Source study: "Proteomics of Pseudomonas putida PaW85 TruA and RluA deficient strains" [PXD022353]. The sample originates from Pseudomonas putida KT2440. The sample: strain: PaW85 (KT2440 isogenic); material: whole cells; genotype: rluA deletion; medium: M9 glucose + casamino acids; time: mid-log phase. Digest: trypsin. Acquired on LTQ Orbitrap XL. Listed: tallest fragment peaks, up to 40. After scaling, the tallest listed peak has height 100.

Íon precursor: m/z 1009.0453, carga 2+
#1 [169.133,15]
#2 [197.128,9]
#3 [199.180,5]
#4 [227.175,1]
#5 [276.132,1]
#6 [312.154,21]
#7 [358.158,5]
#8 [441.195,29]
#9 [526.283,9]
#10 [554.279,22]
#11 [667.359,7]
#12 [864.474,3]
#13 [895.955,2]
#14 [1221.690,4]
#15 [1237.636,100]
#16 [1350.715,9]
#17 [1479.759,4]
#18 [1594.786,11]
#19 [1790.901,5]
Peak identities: 864.474 = y7, 1237.636 = y10 +PFE, 1350.715 = y11 +L, 1479.759 = y12 +E, 1594.786 = y13 +D, 1790.901 = y15 +PV, 895.955 = y15++, 227.175 = b2 +LL, 667.359 = b6, 199.180 = a2, 169.133 = int(PV-CO), 197.128 = int(PV), 312.154 = int(PVD), 358.158 = int(DEL), 441.195 = int(PVDE), 554.279 = int(PVDEL)
Best match: LLPVDELPFEFLMNALR
Reliability: high, 90%
Close rivals: none
Modifications: none
Calculated mass: 2016.0754 Da
Mass error: +0.3 ppm
Explained intensity: 95%
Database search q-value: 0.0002
Protein match: Heme chaperone HemW (yggW, Q88CS9)
Position in protein: 315-331
Species: Pseudomonas putida
Precursor neutral mass: 2016.076 Da